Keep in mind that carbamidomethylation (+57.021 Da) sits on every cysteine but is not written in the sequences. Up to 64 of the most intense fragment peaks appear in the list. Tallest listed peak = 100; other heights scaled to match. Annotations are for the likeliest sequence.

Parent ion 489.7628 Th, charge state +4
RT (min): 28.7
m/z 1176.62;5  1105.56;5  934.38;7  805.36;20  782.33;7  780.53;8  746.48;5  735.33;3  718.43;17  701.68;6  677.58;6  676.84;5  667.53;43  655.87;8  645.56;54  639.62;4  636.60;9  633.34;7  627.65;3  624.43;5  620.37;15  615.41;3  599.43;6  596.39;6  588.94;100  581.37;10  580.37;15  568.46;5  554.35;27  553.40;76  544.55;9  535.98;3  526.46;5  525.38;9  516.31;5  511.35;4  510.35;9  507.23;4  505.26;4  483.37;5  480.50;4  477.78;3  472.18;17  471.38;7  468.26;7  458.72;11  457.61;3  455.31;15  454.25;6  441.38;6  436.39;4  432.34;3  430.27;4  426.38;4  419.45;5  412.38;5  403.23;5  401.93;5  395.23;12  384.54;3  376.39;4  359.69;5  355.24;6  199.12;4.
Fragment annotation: y3+ 395.23; y4+ 510.35; y6+ 718.43; y6++ 359.69; y7+ 805.36; y7++ 403.23; y8+ 934.38; y10+ 1105.56; y10++ 553.40; y11+ 1176.62; y11++ 588.94; y12++ 645.56; b5+ 455.31; b7+ 667.53; b8+ 780.53; b9++ 426.38; y10-H2O++ or y10-NH3++ 544.55; y4+ iso1 511.35
First choice: AKAAIVILAGNESHADYGR (99%)
Theoretical neutral mass: 1955.0225 Da
Precursor error: -0.2 ppm
Share of listed intensity explained: 57%
Bonds covered: 9 of 18
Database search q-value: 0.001
Precursor neutral mass: 1955.022 Da
Stretches of unproven order: A1-I5, V6-I7, G10-N11, H14-A15, Y17-R19

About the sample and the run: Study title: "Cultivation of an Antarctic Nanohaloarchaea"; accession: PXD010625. Recorded for this sample: run type: fraction series; organism: Candidatus Nanohaloarchaeum antarcticus with Halorubrum lacusprofundi (enrichment co-culture); material: cells (whole cell protein extract); extract: SDS-PAGE gel slice, in-gel trypsin digest; fraction: gel slice above 315 kDa. The proteins were cleaved with trypsin. Instrument = Orbitrap Fusion Lumos. Expect fragment mass errors of up to 0.5 m/z.